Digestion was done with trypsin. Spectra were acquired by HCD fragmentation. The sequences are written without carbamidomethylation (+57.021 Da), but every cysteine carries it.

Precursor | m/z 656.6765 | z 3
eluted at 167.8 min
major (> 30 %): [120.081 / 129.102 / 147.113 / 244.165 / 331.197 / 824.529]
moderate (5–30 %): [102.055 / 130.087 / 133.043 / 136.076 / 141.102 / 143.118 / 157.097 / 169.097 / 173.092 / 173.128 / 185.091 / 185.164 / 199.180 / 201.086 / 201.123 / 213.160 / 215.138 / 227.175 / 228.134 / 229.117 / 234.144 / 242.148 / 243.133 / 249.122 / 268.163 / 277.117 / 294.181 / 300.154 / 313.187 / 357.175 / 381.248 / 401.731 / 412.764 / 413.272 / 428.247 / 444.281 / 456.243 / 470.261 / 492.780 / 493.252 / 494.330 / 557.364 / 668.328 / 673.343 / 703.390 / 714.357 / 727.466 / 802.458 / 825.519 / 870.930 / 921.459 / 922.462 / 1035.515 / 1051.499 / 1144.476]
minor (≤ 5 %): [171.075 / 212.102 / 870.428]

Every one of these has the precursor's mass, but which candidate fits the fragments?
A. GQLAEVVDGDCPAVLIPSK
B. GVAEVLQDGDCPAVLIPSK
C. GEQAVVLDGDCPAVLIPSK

B; GVAEVLQDGDCPAVLIPSK. Matched b and y ions by option: 10 for A, 13 for B and 10 for C.

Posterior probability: 0.99
Assigned peaks: 102.06 immonium E, 129.10 a2, 130.09 y1-NH3, 133.04 immonium C(cam), 147.11 y1, 157.10 b2, 228.13 b3, 234.14 y2, 268.16 int PAV, 300.15 int VAE, 313.19 y3-H2O, 331.20 y3, 357.18 b4, 381.25 int PAVL, 412.76 y8²⁺, 428.25 a5, 444.28 y4, 456.24 b5, 470.26 int EVLQ, 492.78 y9²⁺, 494.33 int PAVLI, 557.36 y5, 727.47 y7, 824.53 y8